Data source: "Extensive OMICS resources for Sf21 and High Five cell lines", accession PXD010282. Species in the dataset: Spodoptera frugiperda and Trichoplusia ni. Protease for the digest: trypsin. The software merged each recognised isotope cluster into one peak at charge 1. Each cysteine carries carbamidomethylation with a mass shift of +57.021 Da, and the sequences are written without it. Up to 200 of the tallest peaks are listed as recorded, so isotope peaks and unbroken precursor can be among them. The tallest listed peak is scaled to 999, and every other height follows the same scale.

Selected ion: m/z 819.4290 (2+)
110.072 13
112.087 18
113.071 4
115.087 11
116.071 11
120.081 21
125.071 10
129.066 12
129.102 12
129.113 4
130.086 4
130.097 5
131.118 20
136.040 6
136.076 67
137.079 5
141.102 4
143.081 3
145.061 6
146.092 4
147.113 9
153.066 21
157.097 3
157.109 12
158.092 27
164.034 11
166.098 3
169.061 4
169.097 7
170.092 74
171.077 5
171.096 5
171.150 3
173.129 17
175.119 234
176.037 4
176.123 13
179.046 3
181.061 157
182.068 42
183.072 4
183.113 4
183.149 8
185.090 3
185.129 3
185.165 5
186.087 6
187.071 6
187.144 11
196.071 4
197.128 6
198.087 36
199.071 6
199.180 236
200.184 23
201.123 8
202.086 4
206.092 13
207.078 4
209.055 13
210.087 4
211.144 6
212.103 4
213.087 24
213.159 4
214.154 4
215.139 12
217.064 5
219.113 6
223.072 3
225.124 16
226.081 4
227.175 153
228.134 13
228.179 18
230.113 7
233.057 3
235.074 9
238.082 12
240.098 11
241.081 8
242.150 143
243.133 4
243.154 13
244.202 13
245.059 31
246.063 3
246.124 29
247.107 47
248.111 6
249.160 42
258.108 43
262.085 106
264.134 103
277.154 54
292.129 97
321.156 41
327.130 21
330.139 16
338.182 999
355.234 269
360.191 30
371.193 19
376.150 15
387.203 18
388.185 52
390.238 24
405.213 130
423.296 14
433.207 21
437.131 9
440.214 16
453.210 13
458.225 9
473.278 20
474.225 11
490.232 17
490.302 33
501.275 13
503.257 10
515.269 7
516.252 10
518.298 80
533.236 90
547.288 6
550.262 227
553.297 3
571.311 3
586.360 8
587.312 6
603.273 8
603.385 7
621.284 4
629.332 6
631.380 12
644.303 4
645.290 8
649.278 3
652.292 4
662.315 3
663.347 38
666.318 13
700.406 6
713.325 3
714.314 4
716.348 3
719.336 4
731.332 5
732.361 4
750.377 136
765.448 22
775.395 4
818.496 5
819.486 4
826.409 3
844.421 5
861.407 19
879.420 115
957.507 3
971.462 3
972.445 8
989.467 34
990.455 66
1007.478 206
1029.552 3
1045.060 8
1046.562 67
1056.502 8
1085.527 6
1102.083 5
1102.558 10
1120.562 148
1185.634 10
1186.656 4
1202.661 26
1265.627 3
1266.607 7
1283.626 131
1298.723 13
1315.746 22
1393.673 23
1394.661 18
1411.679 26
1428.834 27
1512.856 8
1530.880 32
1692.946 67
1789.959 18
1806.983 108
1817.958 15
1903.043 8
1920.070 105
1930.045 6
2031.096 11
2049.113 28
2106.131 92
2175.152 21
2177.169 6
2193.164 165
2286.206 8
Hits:
#1 LLQYIQESIPDYR, 99%
PTMs: none; Precursor mass error: -1.6 ppm; Matched intensity: 65%; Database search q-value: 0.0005; Termini: one end was not made by the enzyme; Stretches of unproven order: none
Matched peaks: 112.087: Imm-R-NH3, 129.113: Imm-R, 136.076: Imm-Y, 137.079: Imm-Y 13C, 157.109: y1-H2O, 158.092: y1-NH3, 173.129: int(SI-CO), 175.119: y1, 176.123: y1 13C, 183.113: int(SI-H2O), 183.149: int(IP-CO), 185.090: int(PD-CO), 199.180: a2, 200.184: a2 13C, 201.123: int(SI), 211.144: int(IP), 213.087: int(PD), 214.154: int(LQ-CO), 227.175: b2, 228.179: b2 13C, 230.113: int(QE-CO), 240.098: int(QE-H2O), 242.150: int(LQ), 243.154: int(LQ) 13C, 249.160: int(YI-CO), 258.108: int(QE), 264.134: int(QY-CO), 277.154: int(YI), 292.129: int(QY), 321.156: y2-NH3, 338.182: y2, 355.234: b3, 371.193: int(IQE), 376.150: int(PDY), 405.213: int(LQY), 440.214: y7++, 453.210: y3, 458.225: int(IQES), 490.302: a4, 501.275: b4-NH3, 518.298: b4, 533.236: y4-NH3, 550.262: y4, 603.385: a5, 631.380: b5, 663.347: y5, 732.361: y6-H2O, 750.377: y6, 861.407: y7-H2O, 879.420: y7, 957.507: b8-H2O, 989.467: y8-H2O, 990.455: y8-NH3, 1007.478: y8, 1102.558: y9-H2O, 1120.562: y9, 1266.607: y10-NH3, 1283.626: y10, 1393.673: y11-H2O, 1411.679: y11